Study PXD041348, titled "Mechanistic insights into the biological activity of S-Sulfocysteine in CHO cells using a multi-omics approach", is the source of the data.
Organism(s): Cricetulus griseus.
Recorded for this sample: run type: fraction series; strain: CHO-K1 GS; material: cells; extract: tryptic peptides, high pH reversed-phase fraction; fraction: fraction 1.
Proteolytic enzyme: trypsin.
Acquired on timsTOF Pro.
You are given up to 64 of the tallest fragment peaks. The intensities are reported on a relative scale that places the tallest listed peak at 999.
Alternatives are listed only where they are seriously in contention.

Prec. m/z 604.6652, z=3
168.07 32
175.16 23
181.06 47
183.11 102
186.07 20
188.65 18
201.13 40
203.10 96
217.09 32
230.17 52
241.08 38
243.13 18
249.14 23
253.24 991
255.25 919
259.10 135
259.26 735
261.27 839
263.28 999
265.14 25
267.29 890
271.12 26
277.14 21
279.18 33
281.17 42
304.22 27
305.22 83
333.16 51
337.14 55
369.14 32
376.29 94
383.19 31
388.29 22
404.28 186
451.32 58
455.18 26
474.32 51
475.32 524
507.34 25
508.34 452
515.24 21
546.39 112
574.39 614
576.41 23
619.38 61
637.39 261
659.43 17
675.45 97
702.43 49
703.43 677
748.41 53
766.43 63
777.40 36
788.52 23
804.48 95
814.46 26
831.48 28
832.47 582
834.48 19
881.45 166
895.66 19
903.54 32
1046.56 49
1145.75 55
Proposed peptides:
1. [TMTpro]-VAVEEVDEEGK[TMTpro], probability 0.99
Modifications: a TMTpro tag on the N-terminus and a TMTpro tag on K11
Monoisotopic mass: 1810.9810 Da
Share of listed intensity explained: 37%
Bond coverage: 10 of 10
Order not shown by the fragments: none
Peaks accounted for: 305.22 tag ion, 376.29 a1, 404.28 b1, 451.32 y1, 475.32 b2, 508.34 y2, 546.39 a3, 574.39 b3, 619.38 y3-H2O, 637.39 y3, 703.43 b4, 748.41 y4-H2O, 766.43 y4, 804.48 a5, 814.46 b5-H2O, 832.47 b5, 881.45 y5, 1046.56 b7